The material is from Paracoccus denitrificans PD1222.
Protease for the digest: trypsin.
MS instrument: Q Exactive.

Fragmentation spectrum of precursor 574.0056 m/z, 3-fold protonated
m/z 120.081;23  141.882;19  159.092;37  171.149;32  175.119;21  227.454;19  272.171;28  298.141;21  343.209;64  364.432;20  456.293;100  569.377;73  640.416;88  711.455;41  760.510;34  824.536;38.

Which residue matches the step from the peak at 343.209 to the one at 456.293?
The gap is 113.084, which matches leucine or isoleucine (L/I), residue mass 113.084.

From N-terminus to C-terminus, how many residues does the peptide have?
17 residues.

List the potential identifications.
#1 VVDSVPEAVLAALIAPR, probability 99%

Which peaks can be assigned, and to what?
[(171.149, "a2+"), (175.119, "y1+"), (272.171, "y2+"), (298.141, "internal PEA"), (343.209, "y3+"), (456.293, "y4+"), (569.377, "y5+"), (640.416, "y6+"), (711.455, "y7+"), (824.536, "y8+")]